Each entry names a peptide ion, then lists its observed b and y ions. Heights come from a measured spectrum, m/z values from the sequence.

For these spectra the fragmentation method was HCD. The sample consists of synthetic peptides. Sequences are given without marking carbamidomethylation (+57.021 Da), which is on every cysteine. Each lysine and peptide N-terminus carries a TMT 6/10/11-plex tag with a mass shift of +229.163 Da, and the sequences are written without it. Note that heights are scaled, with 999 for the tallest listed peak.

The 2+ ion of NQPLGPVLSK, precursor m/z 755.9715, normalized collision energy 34
```text
m/z 344.2131 intensiteit 360 b1
m/z 376.2757 intensiteit 260 y1
m/z 463.3078 intensiteit 240 y2
m/z 472.2717 intensiteit 999 b2
m/z 520.3393 intensiteit 40 y8++
m/z 569.3245 intensiteit 50 b3
m/z 576.3918 intensiteit 230 y3
m/z 584.3686 intensiteit 40 y9++
m/z 682.4086 intensiteit 310 b4
m/z 739.4300 intensiteit 250 b5
m/z 772.5130 intensiteit 310 y5
m/z 829.5345 intensiteit 460 y6
m/z 935.5512 intensiteit 120 b7
m/z 942.6185 intensiteit 90 y7
m/z 1039.6713 intensiteit 799 y8
m/z 1048.6353 intensiteit 120 b8
m/z 1135.6672 intensiteit 60 b9
m/z 1167.7299 intensiteit 40 y9
```

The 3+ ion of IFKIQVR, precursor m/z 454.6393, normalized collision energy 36
```text
m/z 175.1190 intensiteit 999 y1
m/z 258.1686 intensiteit 10 y4++
m/z 274.1874 intensiteit 70 y2
m/z 343.2543 intensiteit 230 b1
m/z 402.2459 intensiteit 70 y3
m/z 424.2939 intensiteit 919 b3++
m/z 436.7976 intensiteit 60 y5++
m/z 480.8360 intensiteit 629 b4++
m/z 490.3227 intensiteit 70 b2
m/z 510.3318 intensiteit 360 y6++
m/z 515.3300 intensiteit 80 y4
m/z 544.8652 intensiteit 779 b5++
m/z 594.3995 intensiteit 220 b6++
m/z 872.5879 intensiteit 10 y5
m/z 960.6647 intensiteit 10 b4
m/z 1019.6563 intensiteit 30 y6
```

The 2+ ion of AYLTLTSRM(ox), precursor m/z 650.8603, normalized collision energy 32
```text
m/z 166.0532 intensiteit 70 y1
m/z 301.2073 intensiteit 190 b1
m/z 464.2707 intensiteit 140 b2
m/z 510.2341 intensiteit 10 y4
m/z 568.3373 intensiteit 250 b8++
m/z 577.3547 intensiteit 999 b3
m/z 623.3181 intensiteit 20 y5
m/z 678.4024 intensiteit 200 b4
m/z 724.3658 intensiteit 40 y6
m/z 791.4865 intensiteit 150 b5
m/z 837.4499 intensiteit 30 y7
m/z 892.5341 intensiteit 110 b6
m/z 979.5662 intensiteit 50 b7
m/z 1000.5132 intensiteit 50 y8
```

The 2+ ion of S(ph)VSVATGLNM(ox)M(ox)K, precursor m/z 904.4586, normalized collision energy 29
```text
m/z 376.2757 intensiteit 679 y1
m/z 397.1686 intensiteit 999 b1
m/z 496.2370 intensiteit 130 b2
m/z 523.3112 intensiteit 170 y2
m/z 583.2690 intensiteit 80 b3
m/z 670.3466 intensiteit 120 y3
m/z 682.3374 intensiteit 340 b4
m/z 753.3745 intensiteit 440 b5
m/z 784.3895 intensiteit 170 y4
m/z 897.4735 intensiteit 130 y5
m/z 954.4950 intensiteit 290 y6
m/z 1024.5277 intensiteit 90 b8
m/z 1055.5427 intensiteit 260 y7
m/z 1126.5798 intensiteit 320 y8
m/z 1138.5707 intensiteit 100 b9
m/z 1225.6482 intensiteit 80 y9
m/z 1312.6802 intensiteit 160 y10
m/z 1411.7487 intensiteit 90 y11
```

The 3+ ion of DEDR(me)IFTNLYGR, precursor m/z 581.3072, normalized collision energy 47
```text
m/z 175.1190 intensiteit 999 y1
m/z 232.1404 intensiteit 280 y2
m/z 345.1971 intensiteit 569 b1
m/z 380.1954 intensiteit 250 b4++
m/z 395.2037 intensiteit 280 y3
m/z 474.2397 intensiteit 370 b2
m/z 508.2878 intensiteit 200 y4
m/z 510.2716 intensiteit 70 b6++
m/z 560.7955 intensiteit 90 b7++
m/z 589.2667 intensiteit 719 b3
m/z 617.8169 intensiteit 280 b8++
m/z 622.3307 intensiteit 230 y5
m/z 723.3784 intensiteit 280 y6
m/z 870.4468 intensiteit 310 y7
m/z 872.4675 intensiteit 90 b5
m/z 983.5309 intensiteit 110 y8
```

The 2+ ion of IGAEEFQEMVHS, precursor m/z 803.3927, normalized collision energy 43
```text
m/z 243.1088 intensiteit 490 y2
m/z 342.1772 intensiteit 20 y3
m/z 343.2543 intensiteit 170 b1
m/z 400.2757 intensiteit 130 b2
m/z 471.3128 intensiteit 180 b3
m/z 600.3555 intensiteit 410 b4
m/z 729.3980 intensiteit 999 b5
m/z 876.4664 intensiteit 370 b6
m/z 1004.5250 intensiteit 360 b7
m/z 1133.5676 intensiteit 420 b8
m/z 1264.6082 intensiteit 100 b9
```

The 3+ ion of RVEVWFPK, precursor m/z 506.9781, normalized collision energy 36
```text
m/z 193.6393 intensiteit 30 b1++
m/z 237.1679 intensiteit 260 y2++
m/z 307.6948 intensiteit 260 b3++
m/z 310.7021 intensiteit 20 y3++
m/z 357.2290 intensiteit 100 b4++
m/z 376.2757 intensiteit 260 y1
m/z 386.2713 intensiteit 20 b1
m/z 450.2687 intensiteit 300 b5++
m/z 473.3285 intensiteit 999 y2
m/z 523.8029 intensiteit 210 b6++
m/z 572.3292 intensiteit 20 b7++
m/z 614.3823 intensiteit 90 b3
m/z 620.3969 intensiteit 140 y3
m/z 713.4507 intensiteit 120 b4
m/z 806.4763 intensiteit 40 y4
m/z 899.5300 intensiteit 170 b5
m/z 905.5446 intensiteit 20 y5
m/z 1046.5985 intensiteit 100 b6
```

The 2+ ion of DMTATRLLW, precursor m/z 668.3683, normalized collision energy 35
```text
m/z 205.0972 intensiteit 360 y1
m/z 318.1812 intensiteit 220 y2
m/z 345.1971 intensiteit 589 b1
m/z 453.2393 intensiteit 999 b6++
m/z 476.2376 intensiteit 160 b2
m/z 509.7813 intensiteit 410 b7++
m/z 566.3233 intensiteit 709 b8++
m/z 577.2853 intensiteit 250 b3
m/z 587.3664 intensiteit 40 y4
m/z 648.3224 intensiteit 450 b4
m/z 688.4141 intensiteit 50 y5
m/z 749.3701 intensiteit 140 b5
m/z 759.4512 intensiteit 120 y6
m/z 860.4988 intensiteit 200 y7
m/z 991.5394 intensiteit 549 y8
m/z 1018.5553 intensiteit 30 b7
```